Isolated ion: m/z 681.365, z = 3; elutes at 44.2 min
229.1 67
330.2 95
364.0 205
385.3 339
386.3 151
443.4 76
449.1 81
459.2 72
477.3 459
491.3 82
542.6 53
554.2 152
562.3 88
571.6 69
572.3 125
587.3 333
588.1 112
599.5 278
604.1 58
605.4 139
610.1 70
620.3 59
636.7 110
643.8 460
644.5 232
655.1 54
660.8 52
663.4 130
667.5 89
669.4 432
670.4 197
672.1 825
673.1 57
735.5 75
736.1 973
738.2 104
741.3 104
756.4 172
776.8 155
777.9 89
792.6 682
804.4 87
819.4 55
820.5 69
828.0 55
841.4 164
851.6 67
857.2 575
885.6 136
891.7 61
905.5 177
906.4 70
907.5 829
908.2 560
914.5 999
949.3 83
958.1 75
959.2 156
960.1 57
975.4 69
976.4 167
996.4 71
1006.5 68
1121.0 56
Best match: DLTELLALC[Carbamidomethyl]QPALEKAEK - 0.90
Theoretical neutral mass: 2041.0765 Da
Intensity explained: 41%
Cleavages seen: 8 of 17
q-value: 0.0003
Neutral mass: 2041.073 Da
Residues the ladder does not order: D1-L2, L6-A7, C9-Q10, P11-A12, L13-K18
Interpreted peaks:
- 229.1: b2
- 330.2: b3
- 443.4: y8++
- 459.2: b4
- 491.3: y13+++
- 554.2: b5-H2O
- 572.3: b5
- 587.3: y10++
- 605.4: y16+++
- 643.8: y11++
- 663.4: b12++
- 736.1: y13++
- 756.4: b7
- 792.6: y14++
- 841.4: a8
- 851.6: b8-H2O
- 857.2: y15++
- 885.6: y8
- 907.5: y16++

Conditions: Organisms in this study: Acetobacterium wieringae and Anaerotignum neopropionicum DSM 3847. The sample: strain: Acetobacterium wieringae strain JM + Anaerotignum neopropionicum DSM 3847; material: cell pellet; treatment: carbon monoxide with 20 mM acetate; medium: basal medium with 1 mM formate, 0.1 g/L yeast extract, 20 mM acetate, CO/N2/CO2 (50:30:20) headspace; time: day 4; extract: SDS lysate, in-gel trypsin digest; fraction: gel slice 1. Digestion protease: trypsin. Acquisition: CID on LTQ Orbitrap. Fragment tolerance: 0.5 m/z.